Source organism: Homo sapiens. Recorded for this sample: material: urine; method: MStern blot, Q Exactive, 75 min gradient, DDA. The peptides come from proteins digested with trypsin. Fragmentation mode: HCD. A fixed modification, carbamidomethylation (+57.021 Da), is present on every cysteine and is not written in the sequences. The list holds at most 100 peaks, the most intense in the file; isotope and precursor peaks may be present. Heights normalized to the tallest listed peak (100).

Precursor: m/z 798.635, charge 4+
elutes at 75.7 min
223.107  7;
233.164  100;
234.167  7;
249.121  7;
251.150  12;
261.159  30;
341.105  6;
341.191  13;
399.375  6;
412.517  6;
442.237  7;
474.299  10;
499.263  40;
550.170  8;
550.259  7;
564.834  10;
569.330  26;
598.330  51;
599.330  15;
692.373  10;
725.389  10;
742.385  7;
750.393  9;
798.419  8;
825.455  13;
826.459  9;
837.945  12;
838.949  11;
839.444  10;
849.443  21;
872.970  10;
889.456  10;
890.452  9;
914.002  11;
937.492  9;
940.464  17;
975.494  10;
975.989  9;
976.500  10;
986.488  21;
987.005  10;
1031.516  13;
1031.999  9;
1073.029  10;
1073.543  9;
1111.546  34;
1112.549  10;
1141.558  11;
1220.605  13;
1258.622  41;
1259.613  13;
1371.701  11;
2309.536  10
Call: FISDGSGSGTGFQATFMKIFGNDNIVGTHGK with an M+1 precursor (0.90)
Modifications: none
Share of listed intensity explained: 58%
Protein match: Cubilin (CUBN, O60494)
Position in protein: 1832-1862
Organism: Homo sapiens
Measured neutral mass: 3190.511 Da (M+1 peak)
Order taken from the database: F1-I2, S3-S8, G9-T10, F12-Q13, A14-T15, F16-M17, G21-D23, N24-I25, H29-K31
Peak labels:
  341.191 y(3)
  442.237 y(4)
  499.263 y(5)
  598.330 y(6)
  825.455 y(8)
  1111.546 y(11)
  1258.622 y(12)
  1371.701 y(13)
  750.393 y(14)^2
  889.456 y(16)^2
  975.494 y(18)^2
  742.385 y(20)^3
  1141.558 y(21)^2
  1220.605 y(23)^2
  261.159 b(2)
  233.164 a(2)
  249.121 int TF
  234.167 a(2) 13C
  599.330 y(6) 13C
  826.459 y(8) 13C
  975.989 y(18)^2 13C
  1112.549 y(11) 13C